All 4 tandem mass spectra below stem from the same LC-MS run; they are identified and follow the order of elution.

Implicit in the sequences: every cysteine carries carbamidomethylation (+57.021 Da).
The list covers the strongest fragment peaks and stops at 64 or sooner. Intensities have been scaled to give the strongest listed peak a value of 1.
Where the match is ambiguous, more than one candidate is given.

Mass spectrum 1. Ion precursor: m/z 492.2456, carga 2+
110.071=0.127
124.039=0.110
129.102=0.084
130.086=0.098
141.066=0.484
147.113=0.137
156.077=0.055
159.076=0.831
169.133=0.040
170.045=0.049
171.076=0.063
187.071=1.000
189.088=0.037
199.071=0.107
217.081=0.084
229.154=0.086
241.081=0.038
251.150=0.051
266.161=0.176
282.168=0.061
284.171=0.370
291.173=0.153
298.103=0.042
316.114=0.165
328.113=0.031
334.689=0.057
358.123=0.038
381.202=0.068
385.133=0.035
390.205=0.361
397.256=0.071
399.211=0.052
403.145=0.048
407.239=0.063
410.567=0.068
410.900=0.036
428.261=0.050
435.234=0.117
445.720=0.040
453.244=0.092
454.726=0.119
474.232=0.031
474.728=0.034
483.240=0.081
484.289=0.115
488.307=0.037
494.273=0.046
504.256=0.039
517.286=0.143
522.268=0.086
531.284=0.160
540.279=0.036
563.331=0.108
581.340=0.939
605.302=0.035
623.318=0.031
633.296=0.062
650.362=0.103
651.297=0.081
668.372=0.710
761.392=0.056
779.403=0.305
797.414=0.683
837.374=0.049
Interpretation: GEESPSLHK (prob. 0.99)
Elemental formula: C41H66N12O16; Calculated monoisotopic mass: 982.4720 Da; Source protein: tRNA-dihydrouridine(20) synthase [NAD(P)+]-like (DUS2, Q9NX74); Species: Homo sapiens
Assignments: 147.11 (y(1)); 284.17 (y(2)); 397.26 (y(3)); 484.29 (y(4)); 581.34 (y(5)); 291.17 (y(5)^2); 668.37 (y(6)); 334.69 (y(6)^2); 797.41 (y(7)); 399.21 (y(7)^2); 187.07 (b(2)); 316.11 (b(3)); 403.15 (b(4)); 837.37 (b(8)); 129.10 (y(1)-H2O); 130.09 (y(1)-NH3); 266.16 (y(2)-H2O); 563.33 (y(5)-H2O); 282.17 (y(5)-H2O^2); 650.36 (y(6)-H2O); 779.40 (y(7)-H2O); 390.21 (y(7)-H2O^2); 454.73 (y(8)-H2O^2); 298.10 (b(3)-H2O); 385.13 (b(4)-H2O); 159.08 (a(2)); 483.24 (prec-H2O^2); 189.09 (int. ES-CO); 199.07 (int. ES-H2O); 217.08 (int. ES); 251.15 (int. LH); 435.23 (int. PSLH); 110.07 (imm(H))

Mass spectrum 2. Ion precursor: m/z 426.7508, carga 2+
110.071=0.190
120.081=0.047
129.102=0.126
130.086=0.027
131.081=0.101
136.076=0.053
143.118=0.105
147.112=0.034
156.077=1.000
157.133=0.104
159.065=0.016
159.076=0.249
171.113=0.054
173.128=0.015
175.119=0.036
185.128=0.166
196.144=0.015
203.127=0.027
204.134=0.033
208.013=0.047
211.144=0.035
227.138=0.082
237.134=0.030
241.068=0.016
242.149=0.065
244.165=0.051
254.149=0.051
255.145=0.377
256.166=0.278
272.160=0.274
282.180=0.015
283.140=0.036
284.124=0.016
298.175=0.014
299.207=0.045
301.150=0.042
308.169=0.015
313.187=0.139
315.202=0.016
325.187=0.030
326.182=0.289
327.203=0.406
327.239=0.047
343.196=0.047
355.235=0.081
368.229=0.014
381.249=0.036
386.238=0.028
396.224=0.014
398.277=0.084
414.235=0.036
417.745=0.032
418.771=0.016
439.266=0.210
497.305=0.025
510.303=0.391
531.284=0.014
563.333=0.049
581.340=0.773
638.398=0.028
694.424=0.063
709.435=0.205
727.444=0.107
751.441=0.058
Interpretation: TGIAAIAVH (prob. 0.99)
Elemental formula: C38H65N11O11; Calculated monoisotopic mass: 851.4865 Da; Source protein: tRNA-dihydrouridine(20) synthase [NAD(P)+]-like (DUS2, Q9NX74); Species: Homo sapiens
Assignments: 156.08 (y(1)); 255.15 (y(2)); 326.18 (y(3)); 439.27 (y(4)); 510.30 (y(5)); 581.34 (y(6)); 694.42 (y(7)); 751.44 (y(8)); 159.08 (b(2)); 272.16 (b(3)); 343.20 (b(4)); 414.24 (b(5)); 237.13 (y(2)-H2O); 308.17 (y(3)-H2O); 254.15 (b(3)-H2O); 325.19 (b(4)-H2O); 396.22 (b(5)-H2O); 131.08 (a(2)); 244.17 (a(3)); 315.20 (a(4)); 386.24 (a(5)); 417.75 (prec-H2O^2); 143.12 (int. GI-CO); 157.13 (int. IA-CO); 171.11 (int. GI); 185.13 (int. IA); 242.15 (int. GIA); 256.17 (int. IAA); 313.19 (int. GIAA); 327.20 (int. AAIA); 355.24 (int. AIAV); 110.07 (imm(H))

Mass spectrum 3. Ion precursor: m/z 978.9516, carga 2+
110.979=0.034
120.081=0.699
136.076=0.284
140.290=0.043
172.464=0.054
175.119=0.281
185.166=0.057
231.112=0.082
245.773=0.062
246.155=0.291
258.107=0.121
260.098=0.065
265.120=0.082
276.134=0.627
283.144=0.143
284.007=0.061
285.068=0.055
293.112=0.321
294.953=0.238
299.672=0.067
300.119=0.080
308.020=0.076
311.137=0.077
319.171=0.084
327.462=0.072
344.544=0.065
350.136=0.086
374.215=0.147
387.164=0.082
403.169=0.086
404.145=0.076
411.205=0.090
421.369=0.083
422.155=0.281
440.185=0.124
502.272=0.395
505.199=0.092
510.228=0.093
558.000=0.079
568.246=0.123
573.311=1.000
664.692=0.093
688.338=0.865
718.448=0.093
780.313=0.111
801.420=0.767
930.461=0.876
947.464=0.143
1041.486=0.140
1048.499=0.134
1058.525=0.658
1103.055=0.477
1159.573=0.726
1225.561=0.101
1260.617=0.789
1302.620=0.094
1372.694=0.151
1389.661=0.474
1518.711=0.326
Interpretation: GAFYEETTQELDAQQAR (prob. 0.99)
Elemental formula: C83H125N23O32; Calculated monoisotopic mass: 1955.8861 Da; Source protein: tRNA-dihydrouridine(20) synthase [NAD(P)+]-like (DUS2, Q9NX74); Species: Homo sapiens
Assignments: 175.12 (y(1)); 246.16 (y(2)); 374.22 (y(3)); 502.27 (y(4)); 573.31 (y(5)); 688.34 (y(6)); 801.42 (y(7)); 930.46 (y(8)); 1058.53 (y(9)); 1159.57 (y(10)); 1260.62 (y(11)); 1389.66 (y(12)); 1518.71 (y(13)); 276.13 (b(3)); 568.25 (b(5)); 1041.49 (y(9)-NH3); 780.31 (b(7)-H2O); 258.11 (int. QE); 265.12 (int. YE-CO); 283.14 (int. FY-CO); 293.11 (int. YE); 311.14 (int. FY); 404.15 (int. YEE-H2O); 422.16 (int. YEE); 440.19 (int. FYE); 120.08 (imm(F)); 136.08 (imm(Y))

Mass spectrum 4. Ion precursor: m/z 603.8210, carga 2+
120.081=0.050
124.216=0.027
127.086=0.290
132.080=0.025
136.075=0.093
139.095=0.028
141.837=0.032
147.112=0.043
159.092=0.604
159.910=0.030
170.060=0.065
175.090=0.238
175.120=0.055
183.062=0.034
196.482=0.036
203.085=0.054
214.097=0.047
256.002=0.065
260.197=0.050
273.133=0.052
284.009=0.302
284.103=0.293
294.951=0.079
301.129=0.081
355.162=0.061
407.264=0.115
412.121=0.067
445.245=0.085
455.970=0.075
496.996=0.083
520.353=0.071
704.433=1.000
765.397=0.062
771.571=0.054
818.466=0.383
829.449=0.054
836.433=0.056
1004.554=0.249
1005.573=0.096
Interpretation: AMWNPSIFLK (prob. 0.99)
Elemental formula: C58H87N13O13S; Calculated monoisotopic mass: 1205.6267 Da; Source protein: tRNA-dihydrouridine(20) synthase [NAD(P)+]-like (DUS2, Q9NX74); Species: Homo sapiens
Assignments: 147.11 (y(1)); 260.20 (y(2)); 407.26 (y(3)); 520.35 (y(4)); 704.43 (y(6)); 818.47 (y(7)); 1004.55 (y(8)); 203.09 (b(2)); 175.09 (a(2)); 273.13 (int. WN-CO); 301.13 (int. WN); 445.25 (int. PSIF); 120.08 (imm(F)); 159.09 (imm(W))

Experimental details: Sample source (organism): Homo sapiens. The fragments were produced by HCD.